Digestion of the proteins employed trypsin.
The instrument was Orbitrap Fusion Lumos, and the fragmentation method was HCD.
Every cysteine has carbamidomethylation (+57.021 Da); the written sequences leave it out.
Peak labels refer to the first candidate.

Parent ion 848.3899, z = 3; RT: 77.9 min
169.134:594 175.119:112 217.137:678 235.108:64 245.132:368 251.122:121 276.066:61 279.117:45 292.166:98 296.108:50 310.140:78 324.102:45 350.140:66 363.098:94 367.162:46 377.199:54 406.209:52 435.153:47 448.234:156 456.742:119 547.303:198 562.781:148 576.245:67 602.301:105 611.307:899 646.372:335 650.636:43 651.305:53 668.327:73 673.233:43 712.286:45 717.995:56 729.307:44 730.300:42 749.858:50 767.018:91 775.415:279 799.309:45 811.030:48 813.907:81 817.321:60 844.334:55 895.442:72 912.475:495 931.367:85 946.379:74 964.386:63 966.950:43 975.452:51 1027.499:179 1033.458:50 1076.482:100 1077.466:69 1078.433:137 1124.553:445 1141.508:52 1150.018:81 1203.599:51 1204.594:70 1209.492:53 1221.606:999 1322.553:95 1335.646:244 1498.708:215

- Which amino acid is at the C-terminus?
  The residue is arginine (R).

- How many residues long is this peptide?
  The peptide has 21 residues.

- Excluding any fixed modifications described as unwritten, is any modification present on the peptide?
  Modified: yes (deamidation on N5).

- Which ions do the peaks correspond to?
  y1 175.12; y3 377.20; y4 448.23; y5 547.30; y6 646.37; y7 775.42; y8 912.48; y8^2 456.74; y9 1027.50; y10 1124.55; y10^2 562.78; y11 1221.61; y11^2 611.31; y12 1335.65; y12^2 668.33; y13 1498.71; y13^2 749.86; y14^2 813.91; y15^2 895.44; y16^2 975.45; y18^2 1076.48; y18^3 718.00; y19^2 1150.02; y19^3 767.02; b2 245.13; b10 1322.55; y11-H2O 1203.60; y11-H2O^2 602.30; y16-NH3^2 966.95; y19-NH3^2 1141.51; b5-H2O 576.25; a2 217.14; int. FS 235.11; int. MF-CO 251.12; int. N(+0.98)C 276.07; int. MF 279.12; int. YK 292.17; int. CY-CO 296.11; int. PPD 310.14; int. CY 324.10; int. SN(+0.98)C 363.10; int. KYN 406.21; y11-H2O M+1 1204.59

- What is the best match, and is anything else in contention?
  LMFSN(+0.98)CYKYNPPDHEVVAMAR
Match confidence: 98%